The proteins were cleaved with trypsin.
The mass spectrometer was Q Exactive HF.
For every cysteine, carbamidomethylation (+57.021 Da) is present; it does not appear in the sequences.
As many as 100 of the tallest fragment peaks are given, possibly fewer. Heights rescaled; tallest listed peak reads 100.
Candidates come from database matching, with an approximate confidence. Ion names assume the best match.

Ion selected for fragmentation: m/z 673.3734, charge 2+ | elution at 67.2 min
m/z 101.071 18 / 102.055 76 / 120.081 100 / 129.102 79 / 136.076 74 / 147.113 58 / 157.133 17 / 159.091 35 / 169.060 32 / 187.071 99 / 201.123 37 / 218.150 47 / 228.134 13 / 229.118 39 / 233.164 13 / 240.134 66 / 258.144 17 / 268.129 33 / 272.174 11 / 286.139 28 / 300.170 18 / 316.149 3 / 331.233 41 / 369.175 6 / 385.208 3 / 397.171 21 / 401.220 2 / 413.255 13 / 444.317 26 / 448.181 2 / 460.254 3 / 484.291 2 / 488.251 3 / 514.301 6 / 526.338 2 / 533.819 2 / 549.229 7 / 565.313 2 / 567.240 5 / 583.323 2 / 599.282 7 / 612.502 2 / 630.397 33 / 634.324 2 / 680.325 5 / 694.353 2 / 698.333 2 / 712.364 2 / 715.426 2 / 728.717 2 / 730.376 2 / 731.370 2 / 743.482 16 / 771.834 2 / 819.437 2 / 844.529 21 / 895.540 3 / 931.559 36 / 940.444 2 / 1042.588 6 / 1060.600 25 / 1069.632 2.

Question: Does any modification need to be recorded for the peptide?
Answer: No reportable modification.

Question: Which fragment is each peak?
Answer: {"y1 +K": 147.113, "y2 +A": 218.150, "y3 +L": 331.233, "y4 +L": 444.317, "y5 +W": 630.397, "y6 +I": 743.482, "y7 +T": 844.529, "y8 +S": 931.559, "y9 +E": 1060.600, "b2 +EG": 187.071, "b3 +V": 286.139, "y1-H2O": 129.102, "y2-NH3": 201.123, "y9-H2O": 1042.588, "b2-H2O": 169.060, "b3-H2O": 268.129, "b4-H2O": 397.171, "b7-H2O": 698.333, "a1": 102.055, "a3": 258.144, "int VE": 229.118, "int IW-CO": 272.174, "int IW": 300.170, "int VES": 316.149, "int TIW": 401.220, "int IWL": 413.255, "int WLLA": 484.291, "int STIW": 488.251, "int TIWL": 514.301, "int IWLL": 526.338, "imm. W": 159.091}

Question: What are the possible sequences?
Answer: EGVESTIWLLAK
Chance of being right: 0.99

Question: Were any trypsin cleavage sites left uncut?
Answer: Missed sites: 0.

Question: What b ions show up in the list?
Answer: b2 and b3.

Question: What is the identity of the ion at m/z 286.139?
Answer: The signal at m/z 286.139 corresponds to b3, namely the first 3 residues (EGV), charge 1+.

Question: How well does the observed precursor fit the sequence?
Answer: m/z (calc) = 673.3717; error = +2.5 ppm.